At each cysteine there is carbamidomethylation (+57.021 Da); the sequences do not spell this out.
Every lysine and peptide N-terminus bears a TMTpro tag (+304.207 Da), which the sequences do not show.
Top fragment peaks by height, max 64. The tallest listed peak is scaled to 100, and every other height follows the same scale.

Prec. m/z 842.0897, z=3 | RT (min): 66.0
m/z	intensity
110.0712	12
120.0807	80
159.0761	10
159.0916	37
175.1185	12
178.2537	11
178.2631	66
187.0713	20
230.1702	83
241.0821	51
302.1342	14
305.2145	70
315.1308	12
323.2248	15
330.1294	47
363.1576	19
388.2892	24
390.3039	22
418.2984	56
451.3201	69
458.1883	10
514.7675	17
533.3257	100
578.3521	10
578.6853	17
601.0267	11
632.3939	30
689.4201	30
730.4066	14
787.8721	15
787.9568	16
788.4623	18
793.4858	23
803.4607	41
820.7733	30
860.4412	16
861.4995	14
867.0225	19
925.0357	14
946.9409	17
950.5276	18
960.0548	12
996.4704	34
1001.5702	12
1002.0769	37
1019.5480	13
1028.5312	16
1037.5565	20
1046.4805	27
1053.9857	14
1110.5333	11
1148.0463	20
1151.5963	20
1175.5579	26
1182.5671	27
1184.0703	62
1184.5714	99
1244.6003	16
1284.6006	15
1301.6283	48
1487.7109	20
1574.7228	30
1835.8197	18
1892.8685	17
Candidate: LDVGNFSWGSECCTRK (0.99)
Modifications: only the fixed ones | Formula: C96[13C]14H172N26[15N]4O33S2 | Precursor error: -0.9 ppm | Intensity explained: 46% | Backbone bonds with an ion: 11 of 15 | Protein: Small ribosomal subunit protein eS8 (Rps8, P62242)
Fragment matches: 451.3201 [y1], 1028.5312 [y5], 514.7675 [y5(2+)], 1244.6003 [y7], 1301.6283 [y8], 1487.7109 [y9], 1574.7228 [y10], 787.8721 [y10(2+)], 1892.8685 [y13], 946.9409 [y13(2+)], 996.4704 [y14(2+)], 1053.9857 [y15(2+)], 418.2984 [b1], 533.3257 [b2], 632.3939 [b3], 689.4201 [b4], 803.4607 [b5], 950.5276 [b6], 1037.5565 [b7], 1284.6006 [y8-NH3], 1019.5480 [b7-H2O], 390.3039 [a1], 120.0807 [imm. F], 159.0916 [imm. W], 305.2145 [cleaved tag]

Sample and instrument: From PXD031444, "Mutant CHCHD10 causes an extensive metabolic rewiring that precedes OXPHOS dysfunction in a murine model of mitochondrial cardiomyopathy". Organism of origin: Mus musculus. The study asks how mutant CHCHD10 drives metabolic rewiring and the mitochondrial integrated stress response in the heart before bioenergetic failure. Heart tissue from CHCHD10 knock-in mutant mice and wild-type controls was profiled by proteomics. Sample conditions: material: heart. Peptides were generated by digestion with trypsin. For these measurements the instrument was Orbitrap Fusion Lumos and fragmentation was done by HCD.